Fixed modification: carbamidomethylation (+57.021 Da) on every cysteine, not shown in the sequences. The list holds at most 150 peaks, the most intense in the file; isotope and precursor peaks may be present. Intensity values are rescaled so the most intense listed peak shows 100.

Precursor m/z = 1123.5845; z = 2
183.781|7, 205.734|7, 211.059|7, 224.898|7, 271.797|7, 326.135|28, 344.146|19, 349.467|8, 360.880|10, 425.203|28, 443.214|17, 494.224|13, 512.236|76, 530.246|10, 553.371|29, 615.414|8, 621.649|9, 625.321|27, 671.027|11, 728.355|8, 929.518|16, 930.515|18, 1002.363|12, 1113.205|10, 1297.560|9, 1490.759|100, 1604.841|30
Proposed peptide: (+27.99)-LDSVSILPSFETPILAQMEK
Match probability: 40%
Annotated peaks: 326.14 b(3)-H2O, 344.15 b(3), 425.20 b(4)-H2O, 443.21 b(4), 512.24 b(5)-H2O, 530.25 b(5), 625.32 b(6)-H2O, 929.52 y(8), 930.52 y(8) isotope, 1490.76 y(13)

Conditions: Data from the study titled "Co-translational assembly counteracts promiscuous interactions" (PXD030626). Sample: Saccharomyces cerevisiae. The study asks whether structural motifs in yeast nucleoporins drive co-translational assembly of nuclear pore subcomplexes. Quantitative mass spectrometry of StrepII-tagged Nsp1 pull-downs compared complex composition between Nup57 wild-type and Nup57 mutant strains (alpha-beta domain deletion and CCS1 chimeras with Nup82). Conditions of this sample: material: affinity pull-down eluate. Cleavage enzyme: trypsin. The instrument in this experiment was Orbitrap Fusion Lumos. Fragment peaks have been charge-reduced to 1+ wherever their charge could be determined.